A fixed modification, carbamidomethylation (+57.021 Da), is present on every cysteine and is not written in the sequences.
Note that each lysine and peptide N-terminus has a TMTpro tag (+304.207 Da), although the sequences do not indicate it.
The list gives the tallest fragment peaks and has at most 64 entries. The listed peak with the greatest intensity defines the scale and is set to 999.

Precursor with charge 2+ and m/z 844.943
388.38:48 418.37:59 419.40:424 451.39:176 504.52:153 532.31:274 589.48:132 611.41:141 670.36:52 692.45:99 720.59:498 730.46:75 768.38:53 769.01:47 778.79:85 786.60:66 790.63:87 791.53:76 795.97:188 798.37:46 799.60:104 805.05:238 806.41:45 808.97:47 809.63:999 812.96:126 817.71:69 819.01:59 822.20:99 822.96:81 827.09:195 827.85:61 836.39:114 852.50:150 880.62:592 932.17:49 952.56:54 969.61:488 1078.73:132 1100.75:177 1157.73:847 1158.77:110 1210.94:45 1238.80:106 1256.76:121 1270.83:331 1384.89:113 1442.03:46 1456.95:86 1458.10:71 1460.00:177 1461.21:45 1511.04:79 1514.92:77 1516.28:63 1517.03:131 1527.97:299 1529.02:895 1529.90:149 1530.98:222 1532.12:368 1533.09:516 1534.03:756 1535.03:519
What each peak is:
451.39  y(1)+ +K
611.41  y(2)+ +C
809.63  y(4)+ +PT
969.61  y(5)+ +C
1100.75  y(6)+ +M
1157.73  y(7)+ +G
1270.83  y(8)+ +I
419.40  b(1)+ +N
589.48  b(3)+ +IG
720.59  b(4)+ +M
880.62  b(5)+ +C
1078.73  b(7)+ +PT
1238.80  b(8)+ +C
952.56  y(5)-NH3+
504.52  a(2)+
836.39  precursor-H2O++
1158.77  y(7)+ M+1
Assignment: NIGMCPTCK, probability 0.99
Elemental formula: C58[13C]14H123N15[15N]4O20S3; Intensity explained: 43%; Cleavages seen: 7 of 8; Measured neutral mass: 1687.871 Da; Stretches of unproven order: P6-T7

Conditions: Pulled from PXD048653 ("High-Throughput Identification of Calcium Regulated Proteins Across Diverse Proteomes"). The biological source of the sample is Homo sapiens. HEK293T lysate mixed with EGTA, CaCl2, MgCl2 or both, heated 42-62 °C, soluble fraction collected; reduced, alkylated, SP3 cleanup, LysC/trypsin digestion, TMTpro labelling, fractionation; Orbitrap Eclipse LC-MS/MS. Experimental condition: strain: HEK293T; material: cell lysate, soluble fraction after heating; treatment: thermal gradient 42-62 °C (PISA). Protein digestion was performed with trypsin. Recorded with CID fragmentation (instrument: Orbitrap Eclipse). Fragment tolerance: 0.5 m/z.